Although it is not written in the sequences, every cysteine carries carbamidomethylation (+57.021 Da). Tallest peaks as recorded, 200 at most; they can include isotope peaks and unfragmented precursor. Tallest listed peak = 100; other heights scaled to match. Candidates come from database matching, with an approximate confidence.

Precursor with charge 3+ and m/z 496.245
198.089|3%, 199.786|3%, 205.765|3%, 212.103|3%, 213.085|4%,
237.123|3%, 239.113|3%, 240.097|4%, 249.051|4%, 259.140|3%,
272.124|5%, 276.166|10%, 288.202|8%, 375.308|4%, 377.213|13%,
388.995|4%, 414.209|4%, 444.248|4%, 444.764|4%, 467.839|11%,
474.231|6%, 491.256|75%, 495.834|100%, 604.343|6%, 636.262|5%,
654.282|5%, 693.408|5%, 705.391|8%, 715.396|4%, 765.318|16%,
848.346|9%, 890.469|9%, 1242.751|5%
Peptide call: QETTHGQTINTTR
Probability correct: 0.99
Alternative assignments: none close
Theoretical neutral mass: 1485.7172 Da
Bond coverage: 7 of 12
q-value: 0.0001
Taxon: Homo sapiens
Stretches of unproven order: Q1-H5, T12-R13
Peak assignments: y2+ (276.166); y3+ (377.213); y4+ (491.256); y5+ (604.343); y6+ (705.391); y8+ (890.469); b6+ (654.282); y2-NH3+ (259.140); y4-NH3+ (474.231); b2-H2O+ (240.097); b7-NH3+ (765.318); TH internal (239.113)

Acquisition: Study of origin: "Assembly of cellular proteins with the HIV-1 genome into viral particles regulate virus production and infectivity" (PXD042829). The biological material was derived from Homo sapiens. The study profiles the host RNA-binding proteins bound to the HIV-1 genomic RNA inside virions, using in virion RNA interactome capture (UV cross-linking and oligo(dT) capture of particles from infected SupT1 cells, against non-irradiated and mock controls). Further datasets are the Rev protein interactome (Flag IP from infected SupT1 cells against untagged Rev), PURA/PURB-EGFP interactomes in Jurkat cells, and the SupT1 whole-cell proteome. The sample: strain: SupT1; material: virion RNA interactome capture eluate (oligo(dT) capture of purified viral particles). Protease: trypsin. Spectra were acquired on Q Exactive. Where isotope peaks gave a fragment's charge, it was converted to its singly charged m/z.